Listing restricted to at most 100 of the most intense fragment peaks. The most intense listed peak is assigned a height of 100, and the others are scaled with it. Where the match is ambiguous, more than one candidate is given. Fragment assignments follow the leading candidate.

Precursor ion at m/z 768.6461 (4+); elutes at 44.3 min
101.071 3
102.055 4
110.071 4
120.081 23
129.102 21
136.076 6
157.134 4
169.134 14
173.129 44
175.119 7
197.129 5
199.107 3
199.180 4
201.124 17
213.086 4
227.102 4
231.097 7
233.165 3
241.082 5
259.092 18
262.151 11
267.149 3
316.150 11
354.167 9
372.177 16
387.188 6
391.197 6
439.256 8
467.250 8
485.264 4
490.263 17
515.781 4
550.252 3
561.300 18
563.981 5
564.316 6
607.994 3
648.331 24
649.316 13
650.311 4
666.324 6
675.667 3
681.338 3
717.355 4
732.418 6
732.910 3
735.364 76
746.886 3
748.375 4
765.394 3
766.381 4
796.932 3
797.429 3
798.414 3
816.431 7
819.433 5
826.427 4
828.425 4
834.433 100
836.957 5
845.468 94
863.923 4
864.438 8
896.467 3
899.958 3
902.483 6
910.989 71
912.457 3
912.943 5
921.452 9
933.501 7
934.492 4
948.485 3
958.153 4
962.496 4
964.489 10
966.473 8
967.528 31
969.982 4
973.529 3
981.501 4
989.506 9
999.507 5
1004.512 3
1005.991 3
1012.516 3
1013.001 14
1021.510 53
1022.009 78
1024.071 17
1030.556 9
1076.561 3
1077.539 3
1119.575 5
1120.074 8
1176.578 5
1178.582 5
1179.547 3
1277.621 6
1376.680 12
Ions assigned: {"y(8)": 834.433, "b(17)++ 13C": 1022.009, "y(7)": 735.364, "b(17)++": 1021.510, "a(2)": 173.129, "y(6)": 648.331, "imm(F)": 120.081, "y(5)": 561.300, "y(4)": 490.263, "b(2)": 201.124, "b(17)-NH3++": 1013.001, "int(PV-CO)": 169.134, "b(12)": 1376.680, "b(3)": 316.150, "y(2)": 262.151, "b(16)++": 964.489, "y(10)": 1030.556, "b(19)++ 13C": 1120.074, "b(8)": 966.473, "y(9)++": 467.250, "y(9)": 933.501, "y(1)": 175.119, "y(3)": 391.197, "b(11)": 1277.621, "b(4)": 387.188, "imm(Y)": 136.076, "int(PV)": 197.129, "b(7)": 819.433, "b(19)++": 1119.575, "y(7)-H2O": 717.355, "y(10)++": 515.781, "imm(E)": 102.055, "b(14)++": 826.427, "int(PD)": 213.086, "y(26)++++": 746.886, "b(17)+++": 681.338, "b(5)": 550.252, "b(15)++": 899.958}
ID: SLDAYLRM[+15.9949]PDVVKFFENPVVSSAVESR (prob. 99%)
Chemical formula: C137H215N35O43S
Calculated monoisotopic mass: 3070.5434 Da
Protein match: Tetratricopeptide repeat protein (Amuc_0543, B2UP11)
Organism: Akkermansia muciniphila
Precursor neutral mass: 3070.555 Da

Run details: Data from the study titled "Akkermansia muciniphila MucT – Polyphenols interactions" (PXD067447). Species sampled: Akkermansia muciniphila ATCC BAA-835. The sample: strain: MucT (ATCC BAA-835); material: cells; medium: basal medium; treatment: vehicle control; time: 12 h. Digest: trypsin. Mass spectrometer: Orbitrap Exploris 480. Fragmentation method: HCD.